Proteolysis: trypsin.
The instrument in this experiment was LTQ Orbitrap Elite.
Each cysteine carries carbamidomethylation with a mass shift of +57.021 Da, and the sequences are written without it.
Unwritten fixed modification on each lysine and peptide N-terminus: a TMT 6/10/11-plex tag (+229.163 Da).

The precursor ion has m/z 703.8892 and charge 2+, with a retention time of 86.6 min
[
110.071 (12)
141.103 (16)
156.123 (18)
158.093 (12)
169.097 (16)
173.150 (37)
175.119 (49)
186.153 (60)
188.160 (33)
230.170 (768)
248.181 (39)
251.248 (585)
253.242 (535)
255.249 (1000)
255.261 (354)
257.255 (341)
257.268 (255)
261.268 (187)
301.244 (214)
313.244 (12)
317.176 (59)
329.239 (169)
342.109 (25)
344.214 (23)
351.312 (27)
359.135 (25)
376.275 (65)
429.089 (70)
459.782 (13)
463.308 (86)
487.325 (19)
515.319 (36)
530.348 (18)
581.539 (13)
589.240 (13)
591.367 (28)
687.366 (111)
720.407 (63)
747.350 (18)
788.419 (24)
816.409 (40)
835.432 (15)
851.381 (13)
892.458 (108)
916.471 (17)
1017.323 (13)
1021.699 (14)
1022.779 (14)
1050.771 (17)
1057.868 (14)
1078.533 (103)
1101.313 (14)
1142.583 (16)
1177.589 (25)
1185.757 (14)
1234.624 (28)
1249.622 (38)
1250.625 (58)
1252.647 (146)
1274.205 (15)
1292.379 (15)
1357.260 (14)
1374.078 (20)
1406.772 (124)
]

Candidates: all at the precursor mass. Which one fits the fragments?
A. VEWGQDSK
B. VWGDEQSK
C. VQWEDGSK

Option: B; peptide: VWGDEQSK.

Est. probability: 0.99
Assignments: [(230.170, "intact tag"), (301.244, "a1"), (329.239, "b1"), (376.275, "y1"), (463.308, "y2"), (487.325, "a2"), (515.319, "b2"), (591.367, "y3"), (687.366, "b4"), (720.407, "y4"), (788.419, "a5"), (816.409, "b5"), (835.432, "y5"), (892.458, "y6"), (1078.533, "y7"), (1406.772, "precursor")]